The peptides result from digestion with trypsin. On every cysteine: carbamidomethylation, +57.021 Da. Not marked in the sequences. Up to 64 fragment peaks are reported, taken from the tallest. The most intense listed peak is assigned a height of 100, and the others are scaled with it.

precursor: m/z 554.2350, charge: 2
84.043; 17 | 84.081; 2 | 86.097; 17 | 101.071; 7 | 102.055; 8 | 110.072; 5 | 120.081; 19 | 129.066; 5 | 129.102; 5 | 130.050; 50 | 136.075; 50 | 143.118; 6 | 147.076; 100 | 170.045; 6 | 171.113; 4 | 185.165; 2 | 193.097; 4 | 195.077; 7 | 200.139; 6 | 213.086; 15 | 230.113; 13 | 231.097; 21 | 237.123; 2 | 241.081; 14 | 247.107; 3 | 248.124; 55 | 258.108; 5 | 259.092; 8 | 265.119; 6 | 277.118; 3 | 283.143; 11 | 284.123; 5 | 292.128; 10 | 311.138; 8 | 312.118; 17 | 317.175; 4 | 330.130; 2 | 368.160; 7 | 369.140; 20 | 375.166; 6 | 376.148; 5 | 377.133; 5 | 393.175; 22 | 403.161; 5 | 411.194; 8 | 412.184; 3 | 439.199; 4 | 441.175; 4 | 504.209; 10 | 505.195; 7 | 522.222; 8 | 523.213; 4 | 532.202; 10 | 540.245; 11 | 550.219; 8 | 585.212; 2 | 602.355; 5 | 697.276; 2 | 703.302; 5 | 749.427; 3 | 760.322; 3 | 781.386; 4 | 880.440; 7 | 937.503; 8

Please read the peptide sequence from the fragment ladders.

The 2+ precursor at m/z 554.2350 corresponds to a neutral mass of 1106.455 Da.

y ions, from the C-terminus, starting at water plus a proton (19.018):
y1 147.076: +128.058 = Q
y2 248.124: +101.048 = T
y3 411.194: +163.070 = Y
Last y -> MH+ (whole peptide): 696.27 = an unread stretch

b series, N-terminal residue first, counted from a proton (1.007):
b2 259.092: +258.085 = a gap consistent with E + E
b3 330.130: +71.038 = A
b5 550.219: +220.089 = a gap that fits G + Y (order open)
b6 697.276: +147.057 = F
Difference between MH+ less water and the last b ion: 392.18 = an unread stretch

That gives <258.085>A<220.089>FYTQ; these steps do not settle the rest.

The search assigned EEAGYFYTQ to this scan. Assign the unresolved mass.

258.085 = EE (calculated 258.085)
220.089 = GY (calculated 220.085)
Peptide mass: 1106.456 Da (calculated).

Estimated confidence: high, 99%
Identified fragments: 147.076 (y1) | 248.124 (y2) | 130.050 (y1-NH3) | 136.075 (imm Y) | 393.175 (y3-H2O) | 231.097 (a2) | 369.140 (b4-H2O) | 120.081 (imm F) | 312.118 (b3-H2O) | 241.081 (b2-H2O) | 230.113 (y2-H2O) | 283.143 (internal YF-CO) | 540.245 (y4-H2O) | 532.202 (b5-H2O) | 292.128 (internal AGY) | 311.138 (internal YF) | 102.055 (a1) | 522.222 (a5) | 411.194 (y3) | 550.219 (b5) | 259.092 (b2) | 101.071 (imm Q) | 368.160 (internal GYF) | 265.119 (internal YT) | 129.066 (y1-H2O) | 703.302 (y5-H2O) | 258.108 (internal EAG) | 439.199 (internal AGYF) | 760.322 (y6-H2O) | 412.184 (internal FYT) | 247.107 (internal YT-H2O) | 237.123 (internal YT-CO) | 330.130 (b3) | 697.276 (b6)